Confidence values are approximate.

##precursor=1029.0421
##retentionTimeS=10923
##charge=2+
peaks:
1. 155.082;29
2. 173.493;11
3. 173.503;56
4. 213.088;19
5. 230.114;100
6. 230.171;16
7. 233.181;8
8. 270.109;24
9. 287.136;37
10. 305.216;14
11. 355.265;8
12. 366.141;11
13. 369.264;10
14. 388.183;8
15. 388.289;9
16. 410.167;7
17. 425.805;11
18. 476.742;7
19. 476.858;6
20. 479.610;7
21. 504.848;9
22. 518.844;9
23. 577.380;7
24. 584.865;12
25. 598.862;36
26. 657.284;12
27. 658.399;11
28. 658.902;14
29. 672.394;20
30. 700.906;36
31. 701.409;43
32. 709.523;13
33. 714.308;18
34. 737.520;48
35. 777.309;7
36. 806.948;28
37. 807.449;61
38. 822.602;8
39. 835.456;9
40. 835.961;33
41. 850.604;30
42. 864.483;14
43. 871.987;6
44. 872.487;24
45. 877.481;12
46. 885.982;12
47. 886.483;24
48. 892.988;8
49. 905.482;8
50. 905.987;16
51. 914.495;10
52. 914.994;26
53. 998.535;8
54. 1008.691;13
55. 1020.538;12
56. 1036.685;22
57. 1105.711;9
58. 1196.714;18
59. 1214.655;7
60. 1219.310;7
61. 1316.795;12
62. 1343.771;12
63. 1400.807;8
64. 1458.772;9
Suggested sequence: [TMTpro]-K[TMTpro]IWC[Carbamidomethyl]FGPDGTGPN 99%
PTMs: a TMTpro tag on the N-terminus, a TMTpro tag on K1 and carbamidomethylation on C4
Formula: C81[13C]14H143N19[15N]4O25S
Explained intensity: 53%
Taxon: Mus musculus
Cleavage: one end was not made by the enzyme
Order not fixed by the main ion series: P7-D8, P12-N13
Fragment matches: 155.082 -> internal GP | 213.088 -> y2-NH3 | 230.114 -> y2 | 270.109 -> y3-NH3 | 287.136 -> y3 | 305.216 -> whole tag | 388.183 -> y4 | 657.284 -> y7 | 700.906 -> b6++ | 701.409 -> b6++ isotope | 709.523 -> a1 | 714.308 -> y8 | 737.520 -> b1 | 806.948 -> b8++ | 822.602 -> a2 | 835.456 -> b9++ | 850.604 -> b2 | 885.982 -> b10++ | 886.483 -> b10++ isotope | 905.482 -> b11-H2O++ | 905.987 -> b11-NH3++ | 914.495 -> b11++ | 1008.691 -> a3 | 1020.538 -> parent-NH3++ | 1036.685 -> b3 | 1196.714 -> b4 | 1400.807 -> b6

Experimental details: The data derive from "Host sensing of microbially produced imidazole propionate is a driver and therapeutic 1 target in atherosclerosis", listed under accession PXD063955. The sample was taken from Mus musculus. The digest was prepared with trypsin. Setup: Orbitrap Fusion, HCD.